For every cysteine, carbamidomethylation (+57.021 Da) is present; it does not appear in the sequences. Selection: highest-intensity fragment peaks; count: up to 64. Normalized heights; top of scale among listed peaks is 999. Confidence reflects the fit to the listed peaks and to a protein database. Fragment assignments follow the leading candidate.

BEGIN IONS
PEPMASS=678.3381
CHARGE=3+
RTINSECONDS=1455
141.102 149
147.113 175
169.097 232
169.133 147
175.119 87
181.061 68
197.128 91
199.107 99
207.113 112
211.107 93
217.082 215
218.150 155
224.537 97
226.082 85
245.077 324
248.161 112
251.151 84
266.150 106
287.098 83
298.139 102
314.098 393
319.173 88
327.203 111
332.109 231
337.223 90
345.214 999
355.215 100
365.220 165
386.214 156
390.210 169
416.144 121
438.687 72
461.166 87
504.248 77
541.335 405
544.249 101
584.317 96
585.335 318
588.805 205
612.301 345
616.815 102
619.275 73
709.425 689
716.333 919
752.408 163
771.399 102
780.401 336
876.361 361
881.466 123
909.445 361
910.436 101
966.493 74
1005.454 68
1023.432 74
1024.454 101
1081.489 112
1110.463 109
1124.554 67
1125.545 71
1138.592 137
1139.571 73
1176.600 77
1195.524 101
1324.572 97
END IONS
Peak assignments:
y1	147.113
y2	248.161
y3	345.214
y5	541.335
y7	709.425
y7^2	355.215
y11	1124.554
b4	386.214
b6	612.301
b8	780.401
b9	909.445
b10	1024.454
b11	1081.489
b12	1195.524
b13	1324.572
y3-H2O	327.203
a6	584.317
a8	752.408
internal-PAP	266.150
internal-N[Deamidated]GN	287.098
internal-EPA	298.139
internal-PAPV	365.220
Proposed peptides: {"GATRPEPAEN[Deamidated]GNEPAPVPTK": "98%"}
Monoisotopic mass: 2031.9861 Da
Intensity explained: 44%
Precursor neutral mass: 2031.992 Da
Residues the ladder does not order: G1-R4, P5-E6, P7-A8, P14-A15, P16-V17

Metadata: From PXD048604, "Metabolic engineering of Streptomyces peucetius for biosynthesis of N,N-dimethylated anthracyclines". Sample from Streptomyces peucetius subsp. caesius. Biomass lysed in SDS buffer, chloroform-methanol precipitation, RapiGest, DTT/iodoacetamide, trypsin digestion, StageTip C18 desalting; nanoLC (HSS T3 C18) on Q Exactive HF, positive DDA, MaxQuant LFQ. Digestion enzyme: trypsin. MS/MS on Q Exactive HF, fragmentation by HCD.